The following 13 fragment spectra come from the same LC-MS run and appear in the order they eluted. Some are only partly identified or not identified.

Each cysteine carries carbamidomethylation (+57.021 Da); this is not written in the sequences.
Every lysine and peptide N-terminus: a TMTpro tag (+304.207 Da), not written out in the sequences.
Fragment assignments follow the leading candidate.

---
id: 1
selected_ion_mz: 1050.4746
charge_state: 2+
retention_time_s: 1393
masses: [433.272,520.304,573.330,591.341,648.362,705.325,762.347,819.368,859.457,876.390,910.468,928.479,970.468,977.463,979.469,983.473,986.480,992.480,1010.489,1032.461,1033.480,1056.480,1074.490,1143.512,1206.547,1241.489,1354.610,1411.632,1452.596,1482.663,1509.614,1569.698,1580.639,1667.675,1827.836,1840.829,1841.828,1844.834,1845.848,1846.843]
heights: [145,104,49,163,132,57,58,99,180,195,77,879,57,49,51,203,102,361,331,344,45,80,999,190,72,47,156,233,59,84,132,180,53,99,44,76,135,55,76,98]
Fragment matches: 1074.490 = y14, 928.479 = b7-H3PO4, 1411.632 = y18-H3PO4, 876.390 = y12, 1143.512 = y15-H3PO4, 859.457 = b6, 1569.698 = y20-H3PO4, 591.341 = b3, 1354.610 = y17-H3PO4, 433.272 = b1, 648.362 = b4, 1509.614 = y18, 520.304 = b2, 819.368 = y11, 1667.675 = y20, 1482.663 = y19-H3PO4, 1056.480 = y14-H2O, 1206.547 = b9-H2O, 762.347 = y10, 705.325 = y9, 1580.639 = y19, 573.330 = b3-H2O, 1241.489 = y15, 1827.836 = b20-H3PO4
Possible identities:
1. QSAGPNS(+79.97)PTGGGGGGGSGGTR (99%)
Modifications: phosphorylation on S7
Error: -0.3 ppm
Explained intensity: 68%
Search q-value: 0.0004
Residues the ladder does not order: P5-N6, P8-T9, G13-R21

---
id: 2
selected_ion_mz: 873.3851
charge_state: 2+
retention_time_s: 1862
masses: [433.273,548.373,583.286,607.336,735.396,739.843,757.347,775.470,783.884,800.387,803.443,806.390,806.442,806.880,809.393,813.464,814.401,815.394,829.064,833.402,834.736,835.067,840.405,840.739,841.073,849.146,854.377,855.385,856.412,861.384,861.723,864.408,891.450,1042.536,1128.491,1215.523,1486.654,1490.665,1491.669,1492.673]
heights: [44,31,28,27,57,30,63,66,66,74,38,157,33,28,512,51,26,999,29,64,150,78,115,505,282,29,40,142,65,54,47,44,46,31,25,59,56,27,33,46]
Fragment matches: 757.347 = y7, 1215.523 = y13-H3PO4, 735.396 = b5, 891.450 = b7-H3PO4, 433.273 = b1, 583.286 = y5, 607.336 = b3, 1128.491 = y12-H3PO4
Possible identities:
1. QSSGASS(+79.97)SSFSSSR (50%)
2. QSSGAS(+79.97)SSSFSSSR (35%)
3. another sequence or form (15%)
The peaks do not settle the modification site.

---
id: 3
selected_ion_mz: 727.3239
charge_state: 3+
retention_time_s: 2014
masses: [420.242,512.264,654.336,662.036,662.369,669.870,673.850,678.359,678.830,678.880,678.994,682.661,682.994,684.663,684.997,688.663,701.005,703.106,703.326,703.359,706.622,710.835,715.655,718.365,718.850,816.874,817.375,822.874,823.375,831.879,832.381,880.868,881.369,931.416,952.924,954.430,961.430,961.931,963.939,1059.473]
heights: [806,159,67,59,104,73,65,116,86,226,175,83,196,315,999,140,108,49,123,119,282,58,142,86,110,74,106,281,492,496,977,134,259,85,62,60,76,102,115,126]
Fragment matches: 832.381 = y16-H3PO4^2+ 13C, 420.242 = b1, 831.879 = y16-H3PO4^2+, 881.369 = y16^2+ 13C, 512.264 = b6-H3PO4^2+, 880.868 = y16^2+, 1059.473 = y11, 931.416 = y9, 954.430 = b16-H3PO4^2+
Possible identities:
1. DYRQSS(+79.97)GASSSSFSSSR (75%)
2. DYRQS(+79.97)SGASSSSFSSSR (15%)
The peaks do not settle the modification site.

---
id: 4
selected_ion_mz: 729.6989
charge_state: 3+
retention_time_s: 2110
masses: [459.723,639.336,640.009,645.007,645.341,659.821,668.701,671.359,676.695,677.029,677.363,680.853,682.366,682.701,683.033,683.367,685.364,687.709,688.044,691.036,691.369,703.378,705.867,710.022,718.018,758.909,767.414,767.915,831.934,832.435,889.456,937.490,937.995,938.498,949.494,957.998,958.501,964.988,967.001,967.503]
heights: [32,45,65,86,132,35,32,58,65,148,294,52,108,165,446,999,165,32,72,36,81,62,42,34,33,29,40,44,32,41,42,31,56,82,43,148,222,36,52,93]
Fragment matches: 958.501 = b14-H3PO4^2+ 13C, 957.998 = b14-H3PO4^2+, 659.821 = y11^2+, 459.723 = y7^2+
Possible identities:
1. RLQS(+79.97)IGTENTEENRR (50%)
2. RLQSIGT(+79.97)ENTEENRR (5%)
3. another sequence or form (45%)
The peaks do not settle the modification site.

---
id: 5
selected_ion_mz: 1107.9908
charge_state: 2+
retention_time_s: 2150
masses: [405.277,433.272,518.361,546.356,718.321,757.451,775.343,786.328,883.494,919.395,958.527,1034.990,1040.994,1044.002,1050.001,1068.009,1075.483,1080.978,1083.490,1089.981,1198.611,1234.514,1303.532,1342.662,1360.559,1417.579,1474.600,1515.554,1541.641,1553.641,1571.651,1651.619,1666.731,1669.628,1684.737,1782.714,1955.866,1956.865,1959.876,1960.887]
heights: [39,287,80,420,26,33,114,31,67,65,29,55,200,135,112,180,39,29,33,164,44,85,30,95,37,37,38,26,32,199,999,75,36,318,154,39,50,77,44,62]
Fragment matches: 1571.651 = y23-H3PO4, 546.356 = b2, 1669.628 = y23, 433.272 = b1, 1684.737 = y24-H3PO4, 775.343 = y11, 1342.662 = b14-H3PO4, 1234.514 = y18, 518.361 = a2, 1651.619 = y23-H2O, 883.494 = b7-H3PO4, 919.395 = y13, 1198.611 = b12-H3PO4, 405.277 = a1, 1782.714 = y24, 1474.600 = y22-H3PO4, 1417.579 = y21-H3PO4, 1360.559 = y20-H3PO4, 757.451 = b5, 786.328 = y23-H3PO4^2+, 1303.532 = y19-H3PO4, 718.321 = y10, 1515.554 = y21
Possible identities:
1. QIPGGGS(+79.97)GGGGSGSGGGGGGSGGGR (65%)
2. QIPGGGSGGGGS(+79.97)GSGGGGGGSGGGR (20%)
The peaks do not settle the modification site.

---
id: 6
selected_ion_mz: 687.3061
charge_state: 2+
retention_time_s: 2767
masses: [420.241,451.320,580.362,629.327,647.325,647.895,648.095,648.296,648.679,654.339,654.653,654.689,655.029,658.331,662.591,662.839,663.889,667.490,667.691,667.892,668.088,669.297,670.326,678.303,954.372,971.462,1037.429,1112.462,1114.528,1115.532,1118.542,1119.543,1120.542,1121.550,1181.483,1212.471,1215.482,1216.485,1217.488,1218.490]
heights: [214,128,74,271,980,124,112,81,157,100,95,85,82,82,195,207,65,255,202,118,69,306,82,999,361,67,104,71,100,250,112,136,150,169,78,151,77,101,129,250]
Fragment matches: 678.303 = precursor-H2O^2+, 954.372 = y8, 420.241 = b1, 1037.429 = b6-H2O, 654.339 = b3, 1181.483 = b8-H2O, 1112.462 = b7
Possible identities:
1. DAYS(+79.97)SFGSR (55%)
2. DAYSS(+79.97)FGSR (20%)
3. DAY(+79.97)SSFGSR (10%)
The peaks do not settle the modification site.

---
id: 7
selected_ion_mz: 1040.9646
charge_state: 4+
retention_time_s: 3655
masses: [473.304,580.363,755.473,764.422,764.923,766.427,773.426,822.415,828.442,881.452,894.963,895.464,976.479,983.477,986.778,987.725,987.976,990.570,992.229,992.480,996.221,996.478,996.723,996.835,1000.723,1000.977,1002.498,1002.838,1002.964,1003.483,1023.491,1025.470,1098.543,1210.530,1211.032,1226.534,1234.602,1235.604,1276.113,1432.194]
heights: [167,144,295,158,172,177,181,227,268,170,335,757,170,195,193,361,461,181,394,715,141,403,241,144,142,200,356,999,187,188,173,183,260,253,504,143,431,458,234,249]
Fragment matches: 1211.032 = y16^2+ 13C, 996.478 = y6, 755.473 = b4, 1210.530 = y16^2+, 822.415 = b12-H3PO4^2+, 766.427 = y4, 881.452 = y5, 580.363 = y2, 1226.534 = y8
Possible identities:
1. HVTLPSS(+79.97)PRSNT(+79.97)PM(+15.99)GDKDDDDDDDADEK (35%)
2. HVTLPS(+79.97)S(+79.97)PRSNTPM(+15.99)GDKDDDDDDDADEK (15%)
3. HVTLPSS(+79.97)PRS(+79.97)NTPM(+15.99)GDKDDDDDDDADEK (15%)
4. HVTLPS(+79.97)SPRSNT(+79.97)PM(+15.99)GDKDDDDDDDADEK (10%)
5. another sequence or form (25%)
The peaks do not settle the modification site.

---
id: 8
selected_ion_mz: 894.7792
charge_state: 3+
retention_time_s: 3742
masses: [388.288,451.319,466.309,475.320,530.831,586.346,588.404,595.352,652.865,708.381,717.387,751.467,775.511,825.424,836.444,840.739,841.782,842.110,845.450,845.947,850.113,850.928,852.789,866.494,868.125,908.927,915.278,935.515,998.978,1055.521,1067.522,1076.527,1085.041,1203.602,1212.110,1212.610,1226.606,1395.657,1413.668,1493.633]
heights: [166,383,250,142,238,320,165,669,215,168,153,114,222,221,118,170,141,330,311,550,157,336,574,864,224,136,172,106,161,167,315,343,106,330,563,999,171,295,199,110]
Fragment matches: 866.494 = b5, 595.352 = y7^2+, 451.319 = y1, 586.346 = y7-H2O^2+, 1067.522 = b16-H3PO4^2+, 1395.657 = b10-H3PO4, 466.309 = y5^2+, 530.831 = y6^2+, 775.511 = y4, 825.424 = y11^2+, 652.865 = y8^2+, 708.381 = y9-H2O^2+, 1055.521 = y15-H3PO4^2+, 588.404 = b3, 998.978 = y14-H3PO4^2+, 717.387 = y9^2+, 475.320 = b2, 908.927 = y12^2+, 751.467 = b4, 1493.633 = b10, 935.515 = b6-H3PO4
Possible identities:
1. GLLYDS(+79.97)SEEDEERPARK (95%)
Modifications: phosphorylation on S6
Error: -1.4 ppm
Explained intensity: 48%
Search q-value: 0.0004
Residues the ladder does not order: G1-L2, S7-E8, P14-R16

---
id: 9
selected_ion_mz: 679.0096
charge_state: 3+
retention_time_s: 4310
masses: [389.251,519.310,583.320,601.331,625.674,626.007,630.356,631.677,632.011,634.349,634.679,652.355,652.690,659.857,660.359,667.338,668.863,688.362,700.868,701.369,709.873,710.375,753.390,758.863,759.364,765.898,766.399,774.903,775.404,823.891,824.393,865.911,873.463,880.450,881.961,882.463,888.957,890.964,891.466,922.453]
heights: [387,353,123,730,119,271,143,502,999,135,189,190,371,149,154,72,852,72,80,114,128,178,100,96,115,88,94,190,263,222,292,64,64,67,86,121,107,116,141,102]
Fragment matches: 668.863 = b9-H3PO4^2+, 601.331 = y5, 389.251 = y3, 519.310 = b2, 824.393 = b11^2+ 13C, 775.404 = b11-H3PO4^2+ 13C, 823.891 = b11^2+, 774.903 = b11-H3PO4^2+, 710.375 = y12-H3PO4^2+ 13C, 634.349 = b8^2+, 709.873 = y12-H3PO4^2+, 583.320 = y5-H2O, 882.463 = b13-H3PO4^2+ 13C, 759.364 = y12^2+ 13C, 758.863 = y12^2+, 881.961 = b13-H3PO4^2+
Possible identities:
1. VDNLTYRTS(+79.97)PDTLR (70%)
2. VDNLTYRT(+79.97)SPDTLR (10%)
3. VDNLT(+79.97)YRTSPDTLR (5%)
The peaks do not settle the modification site.

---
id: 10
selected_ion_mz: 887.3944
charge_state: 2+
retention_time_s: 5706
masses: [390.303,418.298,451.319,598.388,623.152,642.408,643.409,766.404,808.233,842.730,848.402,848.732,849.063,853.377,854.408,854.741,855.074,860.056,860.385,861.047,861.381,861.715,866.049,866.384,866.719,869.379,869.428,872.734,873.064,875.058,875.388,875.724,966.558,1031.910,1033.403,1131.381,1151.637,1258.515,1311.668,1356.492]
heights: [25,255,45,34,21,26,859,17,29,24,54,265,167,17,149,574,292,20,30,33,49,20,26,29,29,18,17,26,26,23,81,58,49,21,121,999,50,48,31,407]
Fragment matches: 1131.381 = y9, 643.409 = b3, 1356.492 = y11, 418.298 = b1, 1033.403 = y9-H3PO4, 1151.637 = b8, 966.558 = b6, 1258.515 = y11-H3PO4, 1311.668 = b9, 808.233 = y6, 390.303 = a1, 623.152 = y4
Possible identities:
1. LPQPPEGQCYS(+79.97)N (90%)
Modifications: phosphorylation on S11
Error: -1.3 ppm
Explained intensity: 57%
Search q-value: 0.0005
Residues the ladder does not order: P2-Q3, P4-E6, G7-Q8, Y10-N12

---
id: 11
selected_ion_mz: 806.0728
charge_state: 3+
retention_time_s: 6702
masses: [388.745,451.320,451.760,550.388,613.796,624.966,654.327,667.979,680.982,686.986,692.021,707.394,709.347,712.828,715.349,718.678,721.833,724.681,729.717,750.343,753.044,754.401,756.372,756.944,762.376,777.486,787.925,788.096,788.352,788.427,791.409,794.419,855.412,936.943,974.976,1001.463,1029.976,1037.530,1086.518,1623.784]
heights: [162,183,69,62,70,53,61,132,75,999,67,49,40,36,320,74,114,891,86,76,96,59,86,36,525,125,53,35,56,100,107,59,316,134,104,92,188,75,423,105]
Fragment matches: 1086.518 = b16^2+, 855.412 = b12^2+, 1029.976 = b15^2+, 936.943 = b13^2+, 721.833 = b9^2+, 1001.463 = b14^2+, 750.343 = b10^2+, 1037.530 = b16-H3PO4^2+, 613.796 = b7^2+, 451.760 = b5-H3PO4^2+, 707.394 = y6, 712.828 = b9-H2O^2+
Possible identities:
1. SRRES(+79.97)PESEGPIYEGLIL (95%)
Modifications: phosphorylation on S5
Error: -1.7 ppm
Explained intensity: 26%
Residues the ladder does not order: S1-E7, S8-E9, P11-I12

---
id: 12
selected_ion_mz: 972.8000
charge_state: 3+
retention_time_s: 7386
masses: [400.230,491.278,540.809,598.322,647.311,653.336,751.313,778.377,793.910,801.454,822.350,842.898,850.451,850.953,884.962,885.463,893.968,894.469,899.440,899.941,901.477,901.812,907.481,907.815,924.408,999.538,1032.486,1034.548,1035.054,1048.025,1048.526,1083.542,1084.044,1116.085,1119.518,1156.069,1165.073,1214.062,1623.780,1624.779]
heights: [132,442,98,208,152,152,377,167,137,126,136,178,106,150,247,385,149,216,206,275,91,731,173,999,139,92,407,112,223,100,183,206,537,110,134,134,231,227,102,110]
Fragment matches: 491.278 = b2, 1032.486 = y9, 751.313 = y6, 899.941 = b13^2+ 13C, 1035.054 = b17-H3PO4^2+ 13C, 894.469 = b14-H3PO4^2+ 13C, 598.322 = b9-H3PO4^2+, 899.440 = b13^2+, 1083.542 = b17^2+, 1048.526 = b16^2+ 13C, 842.898 = b12^2+, 778.377 = b11^2+, 653.336 = y6-H3PO4, 647.311 = b9^2+, 850.953 = b13-H3PO4^2+ 13C, 893.968 = b14-H3PO4^2+, 793.910 = b12-H3PO4^2+, 822.350 = y7, 1119.518 = y10, 400.230 = y3, 801.454 = b5, 1034.548 = b17-H3PO4^2+, 1624.779 = y14 13C, 850.451 = b13-H3PO4^2+, 1623.780 = y14, 1048.025 = b16^2+, 540.809 = b8-H3PO4^2+
Possible identities:
1. ADGPRPS(+79.97)LDYVELSPLAPSS(+79.97)PQR (95%)
Modifications: phosphorylation on S7 and phosphorylation on S20
Error: -0.4 ppm
Explained intensity: 55%
Residues the ladder does not order: A1-D2, G3-R5, P6-D9, Y10-V11, P15-L16, P18-S20, P21-R23

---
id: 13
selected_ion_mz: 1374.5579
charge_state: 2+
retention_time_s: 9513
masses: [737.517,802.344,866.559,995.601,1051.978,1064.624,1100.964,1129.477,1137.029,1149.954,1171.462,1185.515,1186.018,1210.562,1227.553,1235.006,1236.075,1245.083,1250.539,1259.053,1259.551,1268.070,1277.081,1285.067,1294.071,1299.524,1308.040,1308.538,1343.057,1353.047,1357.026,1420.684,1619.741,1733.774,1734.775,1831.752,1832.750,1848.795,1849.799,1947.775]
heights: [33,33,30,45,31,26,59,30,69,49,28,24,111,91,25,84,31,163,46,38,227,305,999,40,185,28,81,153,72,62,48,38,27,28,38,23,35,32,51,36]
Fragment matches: 1308.538 = b16^2+ 13C, 1308.040 = b16^2+, 1849.799 = b10-H3PO4 13C, 995.601 = b3, 1420.684 = b6, 1259.053 = b16-H3PO4^2+, 1734.775 = b9-H3PO4 13C, 1832.750 = b9 13C, 802.344 = y7, 737.517 = b1, 1848.795 = b10-H3PO4, 866.559 = b2, 1733.774 = b9-H3PO4, 1299.524 = b16-NH3^2+, 1064.624 = b4-H3PO4, 1185.515 = b15-H3PO4^2+, 1831.752 = b9
Possible identities:
1. KEES(+79.97)EES(+79.97)EDDM(+15.99)GFGLFD (90%)
Modifications: phosphorylation on S4, phosphorylation on S7 and oxidation on M11
Error: -3.0 ppm
Explained intensity: 21%
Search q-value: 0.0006
Residues the ladder does not order: S4-E6, S7-D9, M11-F16

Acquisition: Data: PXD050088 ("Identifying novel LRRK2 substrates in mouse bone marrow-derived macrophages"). The material is from Mus musculus. For digestion, trypsin was used. Tandem mass spectra were obtained on Orbitrap Eclipse by means of CID fragmentation.